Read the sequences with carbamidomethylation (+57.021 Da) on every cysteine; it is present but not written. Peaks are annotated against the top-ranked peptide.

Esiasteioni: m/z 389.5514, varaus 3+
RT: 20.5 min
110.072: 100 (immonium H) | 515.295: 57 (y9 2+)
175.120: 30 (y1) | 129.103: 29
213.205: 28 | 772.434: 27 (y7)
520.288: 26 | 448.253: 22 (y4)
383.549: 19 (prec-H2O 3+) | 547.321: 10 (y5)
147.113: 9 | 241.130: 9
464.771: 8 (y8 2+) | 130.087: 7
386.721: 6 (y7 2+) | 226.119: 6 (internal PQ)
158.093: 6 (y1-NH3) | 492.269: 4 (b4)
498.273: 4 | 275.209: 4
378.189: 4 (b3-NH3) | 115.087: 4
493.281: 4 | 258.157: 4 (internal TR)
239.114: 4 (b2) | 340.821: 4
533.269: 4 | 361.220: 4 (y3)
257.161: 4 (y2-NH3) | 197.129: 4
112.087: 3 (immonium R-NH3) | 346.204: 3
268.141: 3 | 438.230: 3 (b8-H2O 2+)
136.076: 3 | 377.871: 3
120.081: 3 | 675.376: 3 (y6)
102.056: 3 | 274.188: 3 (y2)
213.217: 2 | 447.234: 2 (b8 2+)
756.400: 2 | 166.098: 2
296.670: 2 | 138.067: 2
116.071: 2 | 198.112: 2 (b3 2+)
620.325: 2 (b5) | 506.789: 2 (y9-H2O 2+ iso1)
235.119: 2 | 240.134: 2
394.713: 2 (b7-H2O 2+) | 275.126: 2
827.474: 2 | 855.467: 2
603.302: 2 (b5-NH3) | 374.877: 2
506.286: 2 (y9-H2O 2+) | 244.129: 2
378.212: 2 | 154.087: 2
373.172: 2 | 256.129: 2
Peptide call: HTRPQVSSVR
Reliability: 99%
Elemental formula: C48H83N19O15
Intensity explained: 65%
Backbone bonds with an ion: 9 of 9
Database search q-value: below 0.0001
Protein: Thymidine kinase 2, mitochondrial (TK2, O00142)
Taxon: Homo sapiens
Precursor neutral mass: 1165.632 Da
Order not fixed by the main ion series: none

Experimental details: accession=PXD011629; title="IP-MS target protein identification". Monoclonal antibodies were used to immunoprecipitate their target proteins from cell culture extracts, maize or zebrafish tissue lysates. The specific bands, identified by comparison with a negative antibody control on SDS-PAGE and Western blot, were excised and analysed by LC-MS/MS to identify the antigen. Recorded for this sample: material: SDS-PAGE gel band of immunoprecipitate; treatment: immunoprecipitation with monoclonal antibody; extract: antibody pull-down, in-gel digest. Cleavage enzyme: trypsin. The experiment used HCD for fragmentation.